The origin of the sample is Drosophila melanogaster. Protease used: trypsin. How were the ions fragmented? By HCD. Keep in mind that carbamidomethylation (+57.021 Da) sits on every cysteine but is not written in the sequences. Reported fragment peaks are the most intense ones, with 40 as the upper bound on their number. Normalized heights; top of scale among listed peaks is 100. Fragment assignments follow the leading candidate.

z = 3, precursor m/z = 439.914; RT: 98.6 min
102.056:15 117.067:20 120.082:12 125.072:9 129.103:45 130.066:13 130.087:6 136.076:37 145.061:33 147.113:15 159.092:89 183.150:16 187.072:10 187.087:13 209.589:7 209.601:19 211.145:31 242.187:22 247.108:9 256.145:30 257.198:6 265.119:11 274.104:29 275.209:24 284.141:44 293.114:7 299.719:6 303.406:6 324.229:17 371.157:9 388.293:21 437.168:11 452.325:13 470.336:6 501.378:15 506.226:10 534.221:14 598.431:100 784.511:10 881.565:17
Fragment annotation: {"102.056": "immonium E", "117.067": "a2+", "129.103": "y1-H2O+", "130.087": "y1-NH3+", "136.076": "immonium Y", "145.061": "b2+", "147.113": "y1+", "159.092": "immonium W", "183.150": "internal PI-CO", "187.072": "internal GE", "211.145": "internal PI", "242.187": "internal IK", "256.145": "internal PW-CO", "257.198": "y2-H2O+", "265.119": "internal EY-CO", "274.104": "b3+", "275.209": "y2+", "284.141": "internal PW", "293.114": "internal EY", "299.719": "y5++", "324.229": "internal PII", "388.293": "y3+", "437.168": "b4+", "452.325": "internal PIIK", "501.378": "y4+", "506.226": "a5+", "534.221": "b5+", "598.431": "y5+", "784.511": "y6+", "881.565": "y7+"}
Peptide candidates:
- SGEYPWPIIKK, secure, 99%
Elemental formula: C64H96N14O16; Monoisotopic mass: 1316.7129 Da; Protein: Medium-chain specific acyl-CoA dehydrogenase, mitochondrial (Mcad, Q9VSA3); Location: 66-76; Taxon: Drosophila melanogaster